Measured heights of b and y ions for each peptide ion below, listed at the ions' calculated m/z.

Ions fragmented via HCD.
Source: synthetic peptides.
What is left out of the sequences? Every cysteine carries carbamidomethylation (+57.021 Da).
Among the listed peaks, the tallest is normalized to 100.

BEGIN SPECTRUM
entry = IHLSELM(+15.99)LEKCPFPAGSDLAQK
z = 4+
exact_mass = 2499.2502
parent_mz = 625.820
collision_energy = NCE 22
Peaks
    251.150; 3 b2
    420.718; 14 b7²⁺
    443.735; 81 y9²⁺
    457.565; 5 b11³⁺
    477.260; 3 b8²⁺
    489.916; 5 b12³⁺
    538.939; 3 b13³⁺
    574.320; 5 y5
    605.829; 3 b10²⁺
    613.976; 5 b16³⁺
    661.352; 5 y6
    685.844; 100 b11²⁺
    693.393; 8 b6
    709.858; 3 y13²⁺
    718.373; 27 y7
    734.370; 14 b12²⁺
    774.380; 3 y14²⁺
    789.410; 19 y8
    807.905; 57 b13²⁺
    830.922; 5 y15²⁺
    840.428; 5 b7
    886.463; 78 y9
    1082.555; 3 b9
END SPECTRUM

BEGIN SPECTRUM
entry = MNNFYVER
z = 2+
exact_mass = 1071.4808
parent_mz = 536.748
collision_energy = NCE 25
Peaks
    175.119; 12 y1
    246.091; 59 b2
    304.162; 19 y2
    357.184; 2 y5²⁺
    360.134; 26 b3
    403.230; 40 y3
    414.206; 4 y6²⁺
    471.227; 9 y7²⁺
    507.202; 11 b4
    566.293; 87 y4
    670.265; 3 b5
    713.362; 51 y5
    827.405; 100 y6
    941.448; 56 y7
END SPECTRUM

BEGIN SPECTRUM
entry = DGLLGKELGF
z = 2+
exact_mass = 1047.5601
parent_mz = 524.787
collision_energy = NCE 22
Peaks
    166.086; 25 y1
    173.056; 2 b2
    223.108; 35 y2
    286.140; 48 b3
    336.192; 4 y3
    382.221; 5 y7²⁺
    399.224; 34 b4
    438.763; 11 y8²⁺
    442.248; 4 b9²⁺
    456.245; 3 b5
    465.234; 2 y4
    467.274; 1 y9²⁺
    584.340; 2 b6
    593.329; 5 y5
    650.351; 100 y6
    713.383; 6 b7
    763.435; 50 y7
    826.467; 27 b8
    876.519; 2 y8
    883.488; 22 b9
END SPECTRUM

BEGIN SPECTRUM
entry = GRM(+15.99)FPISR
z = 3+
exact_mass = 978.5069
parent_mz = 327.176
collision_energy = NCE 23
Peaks
    175.119; 7 y1
    181.086; 16 b3²⁺
    214.130; 9 b2
    236.648; 30 y4²⁺
    254.620; 3 b4²⁺
    262.151; 67 y2
    303.147; 52 b5²⁺
    359.689; 2 b6²⁺
    361.165; 53 b3
    375.235; 70 y3
    472.288; 100 y4
    508.234; 57 b4
    619.356; 2 y5
END SPECTRUM